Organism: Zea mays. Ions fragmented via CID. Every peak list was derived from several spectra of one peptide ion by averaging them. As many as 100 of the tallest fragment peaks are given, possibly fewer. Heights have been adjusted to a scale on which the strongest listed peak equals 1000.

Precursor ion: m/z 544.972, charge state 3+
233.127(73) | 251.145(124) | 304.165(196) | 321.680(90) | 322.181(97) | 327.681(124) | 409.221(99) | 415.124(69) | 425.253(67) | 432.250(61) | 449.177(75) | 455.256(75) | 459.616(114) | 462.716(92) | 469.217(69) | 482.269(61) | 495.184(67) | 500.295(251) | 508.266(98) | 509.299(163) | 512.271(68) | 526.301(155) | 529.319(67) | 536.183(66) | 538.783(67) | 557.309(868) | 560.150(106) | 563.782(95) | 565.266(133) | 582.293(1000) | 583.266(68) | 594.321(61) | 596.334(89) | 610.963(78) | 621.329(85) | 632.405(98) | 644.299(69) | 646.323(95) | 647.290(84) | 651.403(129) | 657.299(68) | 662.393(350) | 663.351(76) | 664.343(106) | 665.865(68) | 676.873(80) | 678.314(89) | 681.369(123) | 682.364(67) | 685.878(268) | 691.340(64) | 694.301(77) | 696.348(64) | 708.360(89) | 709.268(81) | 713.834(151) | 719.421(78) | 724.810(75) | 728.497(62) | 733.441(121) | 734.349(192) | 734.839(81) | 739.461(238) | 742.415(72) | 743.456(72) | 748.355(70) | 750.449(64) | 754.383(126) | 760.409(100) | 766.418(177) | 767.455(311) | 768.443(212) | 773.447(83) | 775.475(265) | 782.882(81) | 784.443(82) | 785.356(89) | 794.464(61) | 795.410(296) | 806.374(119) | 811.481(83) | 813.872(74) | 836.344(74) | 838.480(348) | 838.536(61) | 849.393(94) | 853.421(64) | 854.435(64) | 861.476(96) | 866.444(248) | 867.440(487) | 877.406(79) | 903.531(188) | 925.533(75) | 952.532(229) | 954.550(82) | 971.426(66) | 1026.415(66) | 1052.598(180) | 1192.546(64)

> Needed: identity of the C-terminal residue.
Residue: arginine (R).

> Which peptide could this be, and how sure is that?
RFPVGPIANVPYFR (high)

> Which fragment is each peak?
582.293,y4
557.309,b5
838.480,b8
767.455,b7
795.410,y6
500.295,b4
866.444,y7
739.461,a7
952.532,b9
304.165,b2
526.301,b10++
565.266,y4-NH3
327.681,b6++
681.369,y5
664.343,y5-NH3
322.181,y2
849.393,y7-NH3
529.319,a5
538.783,y9++
682.364,y5 isotope
750.449,b7-NH3
482.269,b4-H2O